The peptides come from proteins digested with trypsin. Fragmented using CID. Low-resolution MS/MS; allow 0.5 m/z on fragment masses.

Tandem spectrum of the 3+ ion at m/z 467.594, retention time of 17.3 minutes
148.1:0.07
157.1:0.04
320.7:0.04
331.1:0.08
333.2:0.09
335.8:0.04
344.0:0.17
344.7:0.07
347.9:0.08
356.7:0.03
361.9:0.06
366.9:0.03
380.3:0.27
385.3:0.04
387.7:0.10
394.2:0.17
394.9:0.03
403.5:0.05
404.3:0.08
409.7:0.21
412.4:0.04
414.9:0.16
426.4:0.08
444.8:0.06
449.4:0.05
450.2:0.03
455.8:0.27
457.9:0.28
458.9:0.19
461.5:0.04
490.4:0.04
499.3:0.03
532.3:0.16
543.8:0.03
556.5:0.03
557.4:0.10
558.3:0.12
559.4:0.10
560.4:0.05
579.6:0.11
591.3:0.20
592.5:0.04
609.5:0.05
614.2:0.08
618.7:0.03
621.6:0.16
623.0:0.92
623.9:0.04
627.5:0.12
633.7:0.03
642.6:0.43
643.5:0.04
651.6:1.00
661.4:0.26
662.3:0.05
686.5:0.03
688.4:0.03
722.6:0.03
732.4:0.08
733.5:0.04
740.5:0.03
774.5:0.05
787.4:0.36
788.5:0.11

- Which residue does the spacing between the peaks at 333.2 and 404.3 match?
  The gap equals 71.1 and corresponds to alanine (A), which has a residue mass of 71.0.

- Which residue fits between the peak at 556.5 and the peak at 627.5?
  The gap is 71.0, which matches alanine (A), residue mass 71.0.

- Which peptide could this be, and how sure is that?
  VGSAKIAIEQAGEK (confidence 0.99)

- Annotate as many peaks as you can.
  b2 = 157.1, y3 = 333.2, y7 2+ = 387.7, y4 = 404.3, b9-H2O 2+ or b5-NH3 = 426.4, b10 2+ = 499.3, y5 = 532.3, y10 2+ = 543.8, b6 = 556.5, y11 2+ = 579.6, y12 2+ = 623.0, b7 = 627.5, y13-H2O 2+ = 642.6, y13 2+ = 651.6, y6 = 661.4, y6 13C = 662.3, b8 = 740.5, y7 = 774.5

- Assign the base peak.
  Assignment for m/z 651.6: y13 2+, i.e. the last 13 residues (GSAKIAIEQAGEK), charge 2+.